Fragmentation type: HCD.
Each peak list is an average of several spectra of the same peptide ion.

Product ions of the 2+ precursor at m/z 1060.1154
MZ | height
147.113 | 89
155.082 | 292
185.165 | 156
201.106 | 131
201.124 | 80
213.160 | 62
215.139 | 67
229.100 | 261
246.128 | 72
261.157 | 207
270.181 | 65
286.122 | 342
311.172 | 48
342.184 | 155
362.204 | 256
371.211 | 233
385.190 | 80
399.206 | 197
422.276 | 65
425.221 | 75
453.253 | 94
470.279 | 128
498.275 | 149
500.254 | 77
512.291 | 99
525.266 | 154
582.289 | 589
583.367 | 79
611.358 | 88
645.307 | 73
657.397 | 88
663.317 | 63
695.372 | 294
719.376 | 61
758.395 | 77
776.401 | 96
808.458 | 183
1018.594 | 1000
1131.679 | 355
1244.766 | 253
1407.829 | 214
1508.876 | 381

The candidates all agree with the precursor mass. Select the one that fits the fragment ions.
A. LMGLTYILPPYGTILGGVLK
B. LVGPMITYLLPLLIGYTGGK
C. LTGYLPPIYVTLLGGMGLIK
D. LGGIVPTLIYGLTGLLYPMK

B, that is, LVGPMITYLLPLLIGYTGGK. For the b and y ions, the match counts are 1 for A, 16 for B, 3 for C and 1 for D.

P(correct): 99%
Marked peaks:
* 1018.594 = y10+
* 582.289 = y6+
* 1508.876 = y14+
* 1131.679 = y11+
* 286.122 = internal GPM
* 695.372 = y7+
* 155.082 = internal GP
* 229.100 = internal PM
* 362.204 = y4+
* 1244.766 = y12+
* 1407.829 = y13+
* 261.157 = y3+
* 399.206 = internal GPMI
* 808.458 = y8+
* 185.165 = a2+
* 342.184 = internal PMI
* 525.266 = y5+
* 498.275 = b5+
* 201.106 = internal PM-CO
* 470.279 = a5+
* 147.113 = y1+
* 657.397 = internal PLLIGY
* 611.358 = b6+
* 385.190 = internal VGPM
* 583.367 = a6+
* 215.139 = internal IT
* 270.181 = b3+
* 213.160 = b2+
* 719.376 = internal PMITYL